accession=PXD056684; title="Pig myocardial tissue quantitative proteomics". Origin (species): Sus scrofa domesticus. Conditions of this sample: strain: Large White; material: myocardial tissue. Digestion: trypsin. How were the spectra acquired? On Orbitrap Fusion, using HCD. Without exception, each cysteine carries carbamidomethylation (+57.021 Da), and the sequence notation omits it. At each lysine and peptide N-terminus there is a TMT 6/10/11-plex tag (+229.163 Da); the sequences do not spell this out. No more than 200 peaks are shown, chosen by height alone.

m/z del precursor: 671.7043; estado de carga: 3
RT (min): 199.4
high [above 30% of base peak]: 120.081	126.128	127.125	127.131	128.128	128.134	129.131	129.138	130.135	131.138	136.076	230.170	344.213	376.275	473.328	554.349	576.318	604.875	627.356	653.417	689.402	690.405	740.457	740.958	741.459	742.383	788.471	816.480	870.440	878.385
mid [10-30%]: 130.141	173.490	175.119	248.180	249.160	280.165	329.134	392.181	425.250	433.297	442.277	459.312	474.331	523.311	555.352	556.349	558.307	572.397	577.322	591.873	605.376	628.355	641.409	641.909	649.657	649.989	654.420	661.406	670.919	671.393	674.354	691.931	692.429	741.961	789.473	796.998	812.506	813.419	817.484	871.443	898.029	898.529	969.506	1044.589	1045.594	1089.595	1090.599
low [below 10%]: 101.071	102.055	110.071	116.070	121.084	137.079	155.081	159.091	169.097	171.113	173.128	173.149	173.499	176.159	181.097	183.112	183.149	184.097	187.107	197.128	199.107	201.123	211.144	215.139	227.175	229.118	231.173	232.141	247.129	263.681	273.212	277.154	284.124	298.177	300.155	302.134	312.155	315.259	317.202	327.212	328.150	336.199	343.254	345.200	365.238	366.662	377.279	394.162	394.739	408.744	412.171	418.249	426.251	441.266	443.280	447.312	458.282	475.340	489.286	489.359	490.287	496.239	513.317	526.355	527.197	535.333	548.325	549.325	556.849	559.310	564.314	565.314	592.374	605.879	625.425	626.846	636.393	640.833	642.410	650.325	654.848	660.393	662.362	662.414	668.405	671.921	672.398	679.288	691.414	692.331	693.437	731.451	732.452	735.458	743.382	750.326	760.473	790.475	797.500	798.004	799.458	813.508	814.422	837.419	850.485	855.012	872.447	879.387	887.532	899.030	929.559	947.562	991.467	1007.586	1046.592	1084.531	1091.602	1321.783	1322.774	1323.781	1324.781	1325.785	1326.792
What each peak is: 175.119 is y1 +R | 232.141 is y2 +G | 442.277 is y4 +PL | 627.356 is y6 +GQ | 742.383 is y7 +D | 813.419 is y8 +A | 870.440 is y9 +G | 969.506 is y10 +V | 1084.531 is y11 +D | 344.213 is b1 +N | 441.266 is b2 +P | 554.349 is b3 +L | 653.417 is b4 +V | 816.480 is b5 +Y | 929.559 is b6 +L | 1044.589 is b7 +D | 327.212 is y3-H2O | 425.250 is y4-NH3 | 277.154 is y5-NH3++ | 636.393 is b4-NH3 | 799.458 is b5-NH3 | 526.355 is a3 | 625.425 is a4 | 392.181 is int. YLD | 101.071 is immonium Q | 136.076 is immonium Y | 230.170 is whole tag | 126.128 is tag reporter | 127.125 is tag reporter | 127.131 is tag reporter | 128.128 is tag reporter | 128.134 is tag reporter | 129.131 is tag reporter | 129.138 is tag reporter | 130.135 is tag reporter | 130.141 is tag reporter | 131.138 is tag reporter | 137.079 is immonium Y isotope | 231.173 is whole tag isotope | 426.251 is y4-NH3 isotope | 443.280 is y4 isotope | 555.352 is b3 isotope | 628.355 is y6 isotope | 654.420 is b4 isotope | 743.382 is y7 isotope | 814.422 is y8 isotope | 817.484 is b5 isotope | 871.443 is y9 isotope | 872.447 is y9 2nd isotope | 1045.594 is b7 isotope | 1046.592 is b7 2nd isotope
Candidate sequences:
- NPLVYLDVGADGQPLGR, 99%
Elemental formula: C87[13C]4H146N23[15N]O27 | Theoretical neutral mass: 2012.0894 Da | Precursor mass error: +0.8 ppm | Intensity explained: 42% | Backbone bonds with an ion: 14 of 16 | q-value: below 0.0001 | Protein's organism: Sus scrofa | Residues whose order the peaks leave open: G12-Q13, P14-L15
Probable second peptide in the scan: STASLVVSDIPTVLTRPLEPK (4+, m/z 671.15): 376.275 is y1 | 418.249 is b2 | 473.328 is y2 | 489.286 is b3 | 576.318 is b4 | 689.402 is b5 | 788.471 is b6 | 812.506 is y5 | 887.532 is b7 | 1089.595 is b9